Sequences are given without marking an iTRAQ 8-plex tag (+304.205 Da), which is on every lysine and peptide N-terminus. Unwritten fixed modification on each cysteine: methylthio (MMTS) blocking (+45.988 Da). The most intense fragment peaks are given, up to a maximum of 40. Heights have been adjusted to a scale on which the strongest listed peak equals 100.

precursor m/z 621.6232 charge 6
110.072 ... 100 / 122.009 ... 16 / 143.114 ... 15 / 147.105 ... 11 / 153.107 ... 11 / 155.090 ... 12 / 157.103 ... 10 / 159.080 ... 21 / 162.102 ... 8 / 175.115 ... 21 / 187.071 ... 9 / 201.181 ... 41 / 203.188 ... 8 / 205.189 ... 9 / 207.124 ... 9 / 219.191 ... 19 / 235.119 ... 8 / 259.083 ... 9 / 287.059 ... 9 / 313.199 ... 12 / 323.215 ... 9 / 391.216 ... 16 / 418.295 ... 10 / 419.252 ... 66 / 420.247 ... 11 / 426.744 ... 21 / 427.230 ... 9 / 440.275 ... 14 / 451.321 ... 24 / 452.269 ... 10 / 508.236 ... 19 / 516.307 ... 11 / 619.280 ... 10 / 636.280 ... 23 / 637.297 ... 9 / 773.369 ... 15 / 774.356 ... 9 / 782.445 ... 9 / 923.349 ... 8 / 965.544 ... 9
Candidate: NPHQALLHTANRPEDECVGEGLACHQLCAR
Reliability: uncertain, 60%
Competing matches: none
Peak labels:
- y4, 508.236
- b1 +N, 419.252
- b2 +P, 516.307
- b4(2+) +HQ, 391.216
- b6 +AL, 965.544
- Imm-H, 110.072

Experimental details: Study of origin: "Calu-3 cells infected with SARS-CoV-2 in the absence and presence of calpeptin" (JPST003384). The specimen is from Homo sapiens. Sample conditions: strain: Calu-3; material: cells. Enzyme used for proteolysis: trypsin. Measured on TripleTOF 5600.